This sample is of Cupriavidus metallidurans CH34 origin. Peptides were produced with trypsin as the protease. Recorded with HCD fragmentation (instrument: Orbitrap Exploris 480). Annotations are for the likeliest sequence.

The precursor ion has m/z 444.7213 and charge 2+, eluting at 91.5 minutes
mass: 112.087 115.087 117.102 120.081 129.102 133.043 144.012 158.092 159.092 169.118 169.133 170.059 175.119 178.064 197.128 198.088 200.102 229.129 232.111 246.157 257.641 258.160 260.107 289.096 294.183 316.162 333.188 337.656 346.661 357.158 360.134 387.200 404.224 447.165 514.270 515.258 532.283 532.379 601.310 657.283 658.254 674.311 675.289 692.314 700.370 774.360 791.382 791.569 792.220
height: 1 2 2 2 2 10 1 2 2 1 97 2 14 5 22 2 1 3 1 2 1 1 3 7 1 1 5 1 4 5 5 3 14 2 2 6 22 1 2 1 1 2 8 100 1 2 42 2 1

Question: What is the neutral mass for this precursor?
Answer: It comes to 887.428 Da, via (m/z − 1.00728) × 2.

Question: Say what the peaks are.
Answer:
175.119: y1 +R
246.157: y2 +A
333.188: y3 +S
404.224: y4 +A
532.283: y5 +Q
692.314: y6 +C(cam)
346.661: y6(2+)
791.382: y7 +V
197.128: b2 +PV
357.158: b3 +C(cam)
158.092: y1-NH3
229.129: y2-NH3
316.162: y3-NH3
387.200: y4-NH3
514.270: y5-H2O
515.258: y5-NH3
257.641: y5-H2O(2+)
675.289: y6-NH3
337.656: y6-H2O(2+)
774.360: y7-NH3
169.133: a2
200.102: internal-QA
232.111: internal-VC(cam)-CO
260.107: internal-VC(cam)
289.096: internal-C(cam)Q
360.134: internal-C(cam)QA
447.165: internal-C(cam)QAS
112.087: imm(R-NH3)
133.043: imm(C(cam))

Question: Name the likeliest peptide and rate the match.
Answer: PVC(cam)QASAR
Estimated confidence: 99%

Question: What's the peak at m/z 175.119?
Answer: The peak at m/z 175.119 is assigned to y1, which represents the last residue (R), charge 1+.

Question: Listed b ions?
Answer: b2 and b3.